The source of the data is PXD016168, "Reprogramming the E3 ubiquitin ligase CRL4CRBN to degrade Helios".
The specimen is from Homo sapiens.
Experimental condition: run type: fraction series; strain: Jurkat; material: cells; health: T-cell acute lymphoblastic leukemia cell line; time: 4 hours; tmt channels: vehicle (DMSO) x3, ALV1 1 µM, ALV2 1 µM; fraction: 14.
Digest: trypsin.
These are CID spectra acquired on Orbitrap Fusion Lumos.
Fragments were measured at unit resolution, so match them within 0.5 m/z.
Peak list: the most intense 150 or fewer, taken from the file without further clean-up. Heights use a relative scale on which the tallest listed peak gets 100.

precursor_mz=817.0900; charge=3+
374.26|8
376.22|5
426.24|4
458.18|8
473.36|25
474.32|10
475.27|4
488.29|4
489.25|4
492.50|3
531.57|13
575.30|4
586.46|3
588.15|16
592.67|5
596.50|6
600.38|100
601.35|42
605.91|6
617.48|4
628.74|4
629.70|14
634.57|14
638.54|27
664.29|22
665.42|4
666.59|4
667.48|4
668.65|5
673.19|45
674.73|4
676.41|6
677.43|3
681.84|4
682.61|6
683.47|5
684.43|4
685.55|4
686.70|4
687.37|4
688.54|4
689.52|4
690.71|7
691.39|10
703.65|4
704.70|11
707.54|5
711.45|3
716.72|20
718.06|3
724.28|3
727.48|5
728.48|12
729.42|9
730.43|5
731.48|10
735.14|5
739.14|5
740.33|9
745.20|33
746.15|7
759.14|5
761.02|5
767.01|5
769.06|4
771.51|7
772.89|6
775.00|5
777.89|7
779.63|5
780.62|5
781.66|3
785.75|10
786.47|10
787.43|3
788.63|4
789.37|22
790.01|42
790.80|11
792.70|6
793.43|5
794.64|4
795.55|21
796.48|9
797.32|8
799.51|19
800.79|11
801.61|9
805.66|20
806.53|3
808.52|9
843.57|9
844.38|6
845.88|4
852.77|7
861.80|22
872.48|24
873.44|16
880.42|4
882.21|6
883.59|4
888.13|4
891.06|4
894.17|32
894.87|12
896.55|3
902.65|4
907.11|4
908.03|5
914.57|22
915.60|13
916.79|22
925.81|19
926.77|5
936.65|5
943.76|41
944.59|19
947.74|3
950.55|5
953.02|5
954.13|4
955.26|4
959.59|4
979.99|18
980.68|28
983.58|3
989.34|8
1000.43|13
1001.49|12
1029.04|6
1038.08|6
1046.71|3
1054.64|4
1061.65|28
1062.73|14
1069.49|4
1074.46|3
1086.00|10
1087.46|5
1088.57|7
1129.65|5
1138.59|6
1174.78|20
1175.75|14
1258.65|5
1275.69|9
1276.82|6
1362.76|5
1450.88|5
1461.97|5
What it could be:
#1 (+229.16)-GNSELLAFLTSSGAGSQPEAQR	confident, 99%
Calculated mass: 2448.2448 Da
Share of listed intensity explained: 40%
Precursor neutral mass: 2448.248 Da
Residues the ladder does not order: G1-S3, E4-L6, T10-S11, G15-S16, P18-E19, A20-R22
Marked peaks: y3 = 374.26, b3 = 488.29, y12(2+) or b9(2+) = 588.15, y5 = 600.38, y5 iso1 = 601.35, y13(2+) = 638.54, b11-H2O(2+) = 673.19, y6 = 728.48, b13-H2O(2+) = 745.20, b14(2+) = 789.37, b6 = 843.57, b6 iso1 = 844.38, b16(2+) = 861.80, y8 = 872.48, y8 iso1 = 873.44, b7-H2O = 896.55, b7 = 914.57, b7 iso1 = 915.60, b17(2+) = 925.81, y9 = 943.76, y9 iso1 = 944.59, y10 = 1000.43, b8 = 1061.65, b8 iso1 = 1062.73, b9 = 1174.78, b9 iso1 = 1175.75, y13 or b10 = 1275.69, b11 = 1362.76